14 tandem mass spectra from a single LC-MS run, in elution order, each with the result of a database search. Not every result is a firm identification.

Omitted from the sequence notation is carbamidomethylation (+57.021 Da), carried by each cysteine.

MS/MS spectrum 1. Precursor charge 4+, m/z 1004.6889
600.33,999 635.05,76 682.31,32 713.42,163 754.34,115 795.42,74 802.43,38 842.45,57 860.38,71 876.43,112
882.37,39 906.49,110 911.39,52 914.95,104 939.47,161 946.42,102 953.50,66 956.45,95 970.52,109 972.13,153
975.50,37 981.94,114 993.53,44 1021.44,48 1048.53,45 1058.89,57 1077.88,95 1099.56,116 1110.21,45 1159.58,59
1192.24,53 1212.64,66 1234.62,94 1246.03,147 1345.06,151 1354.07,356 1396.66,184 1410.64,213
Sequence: LKNGFPHPEPDCNPSEAASEESNS(+79.97)EIEQEIPVEQK (confidence 0.15); or LKNGFPHPEPDCNPSEAAS(+79.97)EESNSEIEQEIPVEQK (confidence 0.15); or LKNGFPHPEPDCNPSEAASEES(+79.97)NSEIEQEIPVEQK (confidence 0.15); or LKNGFPHPEPDCNPS(+79.97)EAASEESNSEIEQEIPVEQK (confidence 0.15); or something unlisted (confidence 0.40)
Positional isomers that this scan does not fully resolve.
What each peak is, taking the likeliest candidate: 600.33: y5 | 713.42: y6 | 842.45: y7 | 911.39: y15-NH3++ | 953.50: y8-NH3 | 970.52: y8 | 1099.56: y9 | 1212.64: y10 | 1246.03: b23-NH3++

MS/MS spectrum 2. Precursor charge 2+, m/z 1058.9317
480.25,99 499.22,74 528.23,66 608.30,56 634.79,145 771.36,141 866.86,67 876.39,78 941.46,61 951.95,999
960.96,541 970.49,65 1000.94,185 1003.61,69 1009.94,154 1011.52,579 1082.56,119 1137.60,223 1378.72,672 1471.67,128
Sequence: RS(+79.97)DSASS(+79.97)EPVGIYQGFEK (confidence 0.25); or RSDS(+79.97)ASS(+79.97)EPVGIYQGFEK (confidence 0.25); or RSDSAS(+79.97)S(+79.97)EPVGIYQGFEK (confidence 0.15); or RS(+79.97)DSAS(+79.97)SEPVGIYQGFEK (confidence 0.10); or something unlisted (confidence 0.25)
Positional isomers that this scan does not fully resolve.
What each peak is, taking the likeliest candidate: 499.22: b5-H3PO4 | 608.30: y5 | 771.36: y6 | 941.46: y8 | 1009.94: prec-H3PO4++ | 1137.60: y10

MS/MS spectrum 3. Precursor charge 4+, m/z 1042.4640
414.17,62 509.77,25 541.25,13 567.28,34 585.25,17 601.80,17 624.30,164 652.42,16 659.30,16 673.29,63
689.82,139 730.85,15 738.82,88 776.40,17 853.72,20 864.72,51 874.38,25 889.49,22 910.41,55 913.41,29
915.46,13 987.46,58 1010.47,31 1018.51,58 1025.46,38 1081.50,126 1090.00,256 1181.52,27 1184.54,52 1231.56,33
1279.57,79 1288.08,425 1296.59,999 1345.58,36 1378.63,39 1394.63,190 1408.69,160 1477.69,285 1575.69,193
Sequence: S(+79.97)PPREQVIEDNMVPQGMPEQETTVGAIQDHTESSVHN (confidence 0.90)
What each peak is: 509.77: b9-H3PO4++ | 567.28: b10-H3PO4++ | 624.30: b11-H3PO4++ | 673.29: b11++ | 689.82: b12-H3PO4++ | 738.82: b12++ | 776.40: b7-H3PO4 | 864.72: y24+++ | 874.38: b7 | 889.49: b8-H3PO4 | 910.41: y8 | 987.46: b8 | 1081.50: y20-NH3++ | 1090.00: y20++ | 1231.56: b10 | 1288.08: y24-NH3++ | 1296.59: y24++ | 1345.58: b11 | 1378.63: b12-H3PO4 | 1394.63: y13 | 1477.69: b13-H3PO4 | 1575.69: b13

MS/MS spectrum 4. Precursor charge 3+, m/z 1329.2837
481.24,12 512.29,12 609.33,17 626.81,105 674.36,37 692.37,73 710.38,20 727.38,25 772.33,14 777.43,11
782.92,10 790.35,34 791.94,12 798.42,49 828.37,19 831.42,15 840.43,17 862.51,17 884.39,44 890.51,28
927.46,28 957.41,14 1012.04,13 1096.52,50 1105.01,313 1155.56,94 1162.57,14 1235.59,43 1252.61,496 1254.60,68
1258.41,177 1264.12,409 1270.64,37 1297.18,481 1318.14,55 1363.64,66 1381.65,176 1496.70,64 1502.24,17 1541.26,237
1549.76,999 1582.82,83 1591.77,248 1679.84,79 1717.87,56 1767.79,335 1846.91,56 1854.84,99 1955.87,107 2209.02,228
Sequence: NS(+79.97)PVTKT(+79.97)PPRDLPTIPGVTSPSSDEPPMEASQSHLR (confidence 0.80); or NSPVT(+79.97)KT(+79.97)PPRDLPTIPGVTSPSSDEPPMEASQSHLR (confidence 0.10); or something unlisted (confidence 0.10)
Positional isomers that this scan does not fully resolve.
What each peak is, taking the likeliest candidate: 481.24: b5-H3PO4 | 512.29: y4 | 609.33: b6-H3PO4 | 626.81: y11++ | 727.38: y6 | 790.35: b7-H3PO4 | 798.42: y7 | 840.43: b15-H3PO4++ | 884.39: y16++ | 927.46: y8 | 1105.01: y21++ | 1155.56: y10 | 1235.59: y11-NH3 | 1252.61: y11 | 1363.64: y12-H2O | 1381.65: y12 | 1541.26: y29-NH3++ | 1549.76: y29++ | 1679.84: b15-H3PO4 | 1767.79: y16 | 1854.84: y17 | 1955.87: y18 | 2209.02: y21

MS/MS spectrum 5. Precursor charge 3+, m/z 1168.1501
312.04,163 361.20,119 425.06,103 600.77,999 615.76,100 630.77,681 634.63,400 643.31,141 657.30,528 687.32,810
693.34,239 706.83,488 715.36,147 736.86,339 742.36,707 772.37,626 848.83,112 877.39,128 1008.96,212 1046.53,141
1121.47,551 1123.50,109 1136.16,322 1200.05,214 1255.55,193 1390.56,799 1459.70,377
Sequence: none found

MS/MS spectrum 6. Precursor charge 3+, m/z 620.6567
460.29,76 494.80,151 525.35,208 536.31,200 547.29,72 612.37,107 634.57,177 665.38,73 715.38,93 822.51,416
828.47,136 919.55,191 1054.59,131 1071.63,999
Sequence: ALSSGGSITS(+79.97)PPLSPALPK (confidence 0.65); or ALSSGGS(+79.97)ITSPPLSPALPK (confidence 0.05); or ALSSGGSIT(+79.97)SPPLSPALPK (confidence 0.05); or ALSS(+79.97)GGSITSPPLSPALPK (confidence 0.05); or something unlisted (confidence 0.20)
Positional isomers that this scan does not fully resolve.
What each peak is, taking the likeliest candidate: 460.29: y9++ | 494.80: y10-H3PO4++ | 525.35: y5 | 612.37: y6 | 822.51: y8 | 919.55: y9

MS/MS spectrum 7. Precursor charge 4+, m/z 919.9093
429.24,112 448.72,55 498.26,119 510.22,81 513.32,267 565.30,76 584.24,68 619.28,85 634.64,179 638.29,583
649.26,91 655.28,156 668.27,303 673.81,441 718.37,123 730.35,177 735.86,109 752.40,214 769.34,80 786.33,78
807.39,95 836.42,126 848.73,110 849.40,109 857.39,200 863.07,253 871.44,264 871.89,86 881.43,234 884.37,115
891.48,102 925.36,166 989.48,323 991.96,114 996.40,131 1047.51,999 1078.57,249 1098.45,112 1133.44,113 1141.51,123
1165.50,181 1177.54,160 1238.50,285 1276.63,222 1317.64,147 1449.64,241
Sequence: unidentified

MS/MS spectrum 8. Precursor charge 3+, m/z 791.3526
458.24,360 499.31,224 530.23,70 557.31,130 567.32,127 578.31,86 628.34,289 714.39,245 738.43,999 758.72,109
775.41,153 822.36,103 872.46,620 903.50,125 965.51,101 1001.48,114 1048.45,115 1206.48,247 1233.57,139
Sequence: S(+79.97)AYQTIDSAEAPADPFAVPEGR (confidence 0.40); or SAYQTIDS(+79.97)AEAPADPFAVPEGR (confidence 0.20); or SAYQT(+79.97)IDSAEAPADPFAVPEGR (confidence 0.20); or SAY(+79.97)QTIDSAEAPADPFAVPEGR (confidence 0.10)
Positional isomers that this scan does not fully resolve.
What each peak is, taking the likeliest candidate: 458.24: y4 | 557.31: y5 | 628.34: y6 | 775.41: y7 | 872.46: y8 | 1048.45: b10-H3PO4

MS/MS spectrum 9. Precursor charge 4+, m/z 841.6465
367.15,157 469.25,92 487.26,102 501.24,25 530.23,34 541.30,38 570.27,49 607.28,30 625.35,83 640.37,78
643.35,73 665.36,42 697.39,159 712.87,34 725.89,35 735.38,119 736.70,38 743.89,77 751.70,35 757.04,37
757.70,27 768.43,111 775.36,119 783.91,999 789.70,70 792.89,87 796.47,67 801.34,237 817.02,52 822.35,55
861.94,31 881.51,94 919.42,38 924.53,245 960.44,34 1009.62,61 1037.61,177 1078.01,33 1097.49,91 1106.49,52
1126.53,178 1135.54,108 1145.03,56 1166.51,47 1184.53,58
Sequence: RVVLGDGVQLPPGDYSTT(+79.97)PGGTLFSTT(+79.97)PGGTR (confidence 0.15); or RVVLGDGVQLPPGDYSTTPGGTLFS(+79.97)TT(+79.97)PGGTR (confidence 0.10); or RVVLGDGVQLPPGDYSTTPGGTLFST(+79.97)T(+79.97)PGGTR (confidence 0.05); or something unlisted (confidence 0.70)
Positional isomers that this scan does not fully resolve.
What each peak is, taking the likeliest candidate: 469.25: y5-H2O | 487.26: y5 | 640.37: b6 | 697.39: b7 | 783.91: b15++ | 796.47: b8 | 924.53: b9 | 1037.61: b10

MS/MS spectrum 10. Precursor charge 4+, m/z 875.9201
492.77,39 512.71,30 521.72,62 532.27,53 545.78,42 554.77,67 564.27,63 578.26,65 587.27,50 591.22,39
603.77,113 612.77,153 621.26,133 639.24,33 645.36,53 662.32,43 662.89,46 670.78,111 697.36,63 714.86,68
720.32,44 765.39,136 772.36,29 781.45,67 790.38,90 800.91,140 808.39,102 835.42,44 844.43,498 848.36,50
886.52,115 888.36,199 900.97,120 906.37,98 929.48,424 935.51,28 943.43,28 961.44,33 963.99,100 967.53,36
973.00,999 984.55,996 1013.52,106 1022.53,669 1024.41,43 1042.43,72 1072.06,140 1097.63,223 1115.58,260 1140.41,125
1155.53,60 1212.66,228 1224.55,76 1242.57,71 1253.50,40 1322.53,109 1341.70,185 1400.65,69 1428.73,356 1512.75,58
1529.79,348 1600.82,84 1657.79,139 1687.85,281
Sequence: EVS(+79.97)SRPST(+79.97)PGLSVVSGISATSEDIPNKIEDLR (confidence 0.30); or EVSS(+79.97)RPST(+79.97)PGLSVVSGISATSEDIPNKIEDLR (confidence 0.25); or EVSSRPS(+79.97)T(+79.97)PGLSVVSGISATSEDIPNKIEDLR (confidence 0.15); or EVS(+79.97)SRPS(+79.97)TPGLSVVSGISATSEDIPNKIEDLR (confidence 0.10); or something unlisted (confidence 0.20)
Positional isomers that this scan does not fully resolve.
What each peak is, taking the likeliest candidate: 492.77: y8++ | 532.27: y4 | 587.27: b11-H3PO4++ | 645.36: y5 | 714.86: y12++ | 765.39: y13++ | 800.91: y14++ | 835.42: y15-H2O++ | 844.43: y15++ | 900.97: y16++ | 906.37: b8-H3PO4 | 929.48: y17++ | 963.99: y18-H2O++ | 967.53: y8-NH3 | 973.00: y18++ | 984.55: y8 | 1013.52: y19-H2O++ | 1022.53: y19++ | 1072.06: y20++ | 1097.63: y9 | 1115.58: y21++ | 1140.41: b10-H2O | 1212.66: y10 | 1253.50: b11-H2O | 1341.70: y11 | 1428.73: y12 | 1512.75: y13-NH3 | 1529.79: y13 | 1600.82: y14 | 1687.85: y15

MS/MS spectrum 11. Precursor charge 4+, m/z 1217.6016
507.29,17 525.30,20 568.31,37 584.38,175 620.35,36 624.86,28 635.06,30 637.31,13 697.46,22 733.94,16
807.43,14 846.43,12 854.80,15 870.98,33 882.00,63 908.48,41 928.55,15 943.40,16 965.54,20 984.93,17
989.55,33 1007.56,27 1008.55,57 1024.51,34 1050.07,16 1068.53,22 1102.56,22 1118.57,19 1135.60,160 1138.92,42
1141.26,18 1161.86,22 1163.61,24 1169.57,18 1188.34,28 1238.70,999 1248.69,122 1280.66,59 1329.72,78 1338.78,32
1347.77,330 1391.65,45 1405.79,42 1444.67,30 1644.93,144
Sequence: no reliable match

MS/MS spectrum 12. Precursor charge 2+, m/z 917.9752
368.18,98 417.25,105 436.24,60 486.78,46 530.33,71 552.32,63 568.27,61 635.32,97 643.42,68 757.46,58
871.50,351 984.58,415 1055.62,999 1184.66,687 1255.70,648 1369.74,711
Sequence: LAS(+79.97)LNAEALNNLLLER via the M+1 peak (confidence 0.90)
What each peak is: 417.25: y3 | 530.33: y4 | 552.32: b6-H3PO4 | 643.42: y5 | 757.46: y6 | 871.50: y7 | 984.58: y8 | 1055.62: y9 | 1184.66: y10 | 1255.70: y11 | 1369.74: y12

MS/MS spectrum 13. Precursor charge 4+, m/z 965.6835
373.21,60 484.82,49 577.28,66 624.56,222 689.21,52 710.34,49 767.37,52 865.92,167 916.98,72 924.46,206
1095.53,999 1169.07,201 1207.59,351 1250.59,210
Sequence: NRPEERPTFEYIQSVLDDFYTATES(+79.97)QYQQQP (confidence 0.20); or NRPEERPTFEYIQSVLDDFYTATESQY(+79.97)QQQP (confidence 0.15); or NRPEERPTFEYIQSVLDDFYT(+79.97)ATESQYQQQP (confidence 0.10); or NRPEERPTFEYIQSVLDDFYTAT(+79.97)ESQYQQQP (confidence 0.10); or something unlisted (confidence 0.45)
Positional isomers that this scan does not fully resolve.
What each peak is, taking the likeliest candidate: 710.34: b11++ | 865.92: b14-NH3++ | 1095.53: b18++ | 1169.07: b19++ | 1250.59: b20++

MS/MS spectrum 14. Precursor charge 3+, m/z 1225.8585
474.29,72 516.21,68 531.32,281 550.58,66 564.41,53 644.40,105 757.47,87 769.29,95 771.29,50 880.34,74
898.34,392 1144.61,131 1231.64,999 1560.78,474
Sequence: ALENGDADEPSFS(+79.97)DPEDFVDDVSEEELLGDVLK (confidence 0.35); or ALENGDADEPS(+79.97)FSDPEDFVDDVSEEELLGDVLK (confidence 0.25); or something unlisted (confidence 0.40)
Positional isomers that this scan does not fully resolve.
What each peak is, taking the likeliest candidate: 474.29: y4 | 531.32: y5 | 644.40: y6 | 757.47: y7 | 769.29: b8-NH3 | 898.34: b9-NH3 | 1144.61: y10 | 1231.64: y11 | 1560.78: y14

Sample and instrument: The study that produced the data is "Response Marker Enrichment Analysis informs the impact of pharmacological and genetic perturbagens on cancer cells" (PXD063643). Organism: Homo sapiens. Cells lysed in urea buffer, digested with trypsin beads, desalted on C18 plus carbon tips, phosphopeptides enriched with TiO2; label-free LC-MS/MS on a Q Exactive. Cleaved with trypsin. MS/MS acquired on Q Exactive.